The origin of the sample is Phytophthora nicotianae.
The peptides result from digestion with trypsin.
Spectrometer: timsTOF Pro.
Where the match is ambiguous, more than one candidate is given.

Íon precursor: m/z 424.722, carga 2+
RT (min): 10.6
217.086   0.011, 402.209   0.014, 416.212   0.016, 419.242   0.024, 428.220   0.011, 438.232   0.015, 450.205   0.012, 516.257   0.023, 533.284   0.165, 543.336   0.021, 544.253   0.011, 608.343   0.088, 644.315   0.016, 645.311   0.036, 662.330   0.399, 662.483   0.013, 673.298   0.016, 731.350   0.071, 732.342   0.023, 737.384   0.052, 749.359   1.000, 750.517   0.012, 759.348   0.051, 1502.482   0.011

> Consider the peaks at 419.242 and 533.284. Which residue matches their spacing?
The spacing comes out at 114.042. That corresponds to asparagine (N), residue mass 114.043.

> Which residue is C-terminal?
R (arginine).

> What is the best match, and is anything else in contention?
* VSENFPR	0.98

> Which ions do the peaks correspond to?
{"402.209": "y3-NH3", "419.242": "y3", "516.257": "y4-NH3", "533.284": "y4", "644.315": "y5-H2O", "645.311": "y5-NH3", "662.330": "y5", "731.350": "y6-H2O", "732.342": "y6-NH3", "749.359": "y6"}

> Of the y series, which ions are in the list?
y3, y4, y5 and y6.